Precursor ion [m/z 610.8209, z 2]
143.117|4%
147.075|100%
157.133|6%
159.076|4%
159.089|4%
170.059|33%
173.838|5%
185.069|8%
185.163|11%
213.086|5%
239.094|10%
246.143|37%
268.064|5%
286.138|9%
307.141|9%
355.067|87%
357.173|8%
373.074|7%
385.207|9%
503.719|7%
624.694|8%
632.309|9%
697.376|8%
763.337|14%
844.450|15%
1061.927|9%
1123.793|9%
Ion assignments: 147.075 = y1, 246.143 = y2, 844.450 = b8, 185.163 = a2, 385.207 = b4, 286.138 = internal GDL, 357.173 = internal GDLA, 697.376 = b7
Candidates, best first:
- IVGDLAQFMVQ: 0.99
Modified residues: none; Formula: C55H89N13O16S; Calculated mass: 1219.6271 Da; Precursor error: +0.1 ppm; Share of listed intensity explained: 45%; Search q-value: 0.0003; Protein: Pyruvate carboxylase, mitochondrial (PC, P11498); Protein positions: 913-923; Species: Homo sapiens; Order not fixed by the main ion series: I1-D4, L5-Q7

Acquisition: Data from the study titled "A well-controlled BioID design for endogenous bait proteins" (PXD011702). Source species: Homo sapiens. The sample: strain: HCT116; material: cells; treatment: doxorubicin and biotin; dose: doxorubicin 1 µM; biotin 50 µM; time: 24 h; medium: McCoy's 5A with dialyzed FBS; extract: streptavidin enrichment of biotinylated proteins. Enzyme: trypsin. Source instrument: Q Exactive. Peaks come from MaxQuant's processed lists, in which most multiply charged fragments are given as 1+.